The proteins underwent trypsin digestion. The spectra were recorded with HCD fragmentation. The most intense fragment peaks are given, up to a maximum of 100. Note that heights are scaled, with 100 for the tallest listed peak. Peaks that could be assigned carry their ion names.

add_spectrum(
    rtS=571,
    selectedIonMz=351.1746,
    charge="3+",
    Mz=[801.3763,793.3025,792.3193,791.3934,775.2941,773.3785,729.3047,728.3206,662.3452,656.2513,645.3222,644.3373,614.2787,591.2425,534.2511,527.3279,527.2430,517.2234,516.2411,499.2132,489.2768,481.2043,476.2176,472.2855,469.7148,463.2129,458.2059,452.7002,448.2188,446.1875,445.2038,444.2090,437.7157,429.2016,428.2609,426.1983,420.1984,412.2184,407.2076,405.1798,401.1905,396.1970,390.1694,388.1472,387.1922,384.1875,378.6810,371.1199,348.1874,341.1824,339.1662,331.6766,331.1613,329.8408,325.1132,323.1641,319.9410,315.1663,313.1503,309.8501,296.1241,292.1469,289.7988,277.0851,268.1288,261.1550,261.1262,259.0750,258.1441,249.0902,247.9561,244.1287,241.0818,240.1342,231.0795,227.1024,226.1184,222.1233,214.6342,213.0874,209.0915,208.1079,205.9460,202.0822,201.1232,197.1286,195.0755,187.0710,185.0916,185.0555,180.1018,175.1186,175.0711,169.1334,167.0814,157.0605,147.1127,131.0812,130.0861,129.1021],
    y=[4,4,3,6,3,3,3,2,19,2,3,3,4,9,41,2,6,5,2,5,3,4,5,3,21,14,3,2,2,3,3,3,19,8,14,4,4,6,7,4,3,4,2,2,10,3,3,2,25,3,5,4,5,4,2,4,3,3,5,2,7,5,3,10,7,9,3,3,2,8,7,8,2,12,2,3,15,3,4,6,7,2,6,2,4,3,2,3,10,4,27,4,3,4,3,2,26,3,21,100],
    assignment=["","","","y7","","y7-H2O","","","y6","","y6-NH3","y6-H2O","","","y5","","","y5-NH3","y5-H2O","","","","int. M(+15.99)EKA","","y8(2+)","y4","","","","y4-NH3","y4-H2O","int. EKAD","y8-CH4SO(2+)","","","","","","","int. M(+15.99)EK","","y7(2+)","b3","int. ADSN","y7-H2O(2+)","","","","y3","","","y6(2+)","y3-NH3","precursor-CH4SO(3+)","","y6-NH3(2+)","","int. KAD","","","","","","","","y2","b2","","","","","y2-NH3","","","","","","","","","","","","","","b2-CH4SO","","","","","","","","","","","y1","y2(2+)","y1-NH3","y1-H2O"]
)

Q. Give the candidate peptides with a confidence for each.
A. {"IM(+15.99)EKADSNK": "99%"}

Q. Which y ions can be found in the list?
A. y1, y2, y3, y4, y5, y6, y7 and y8.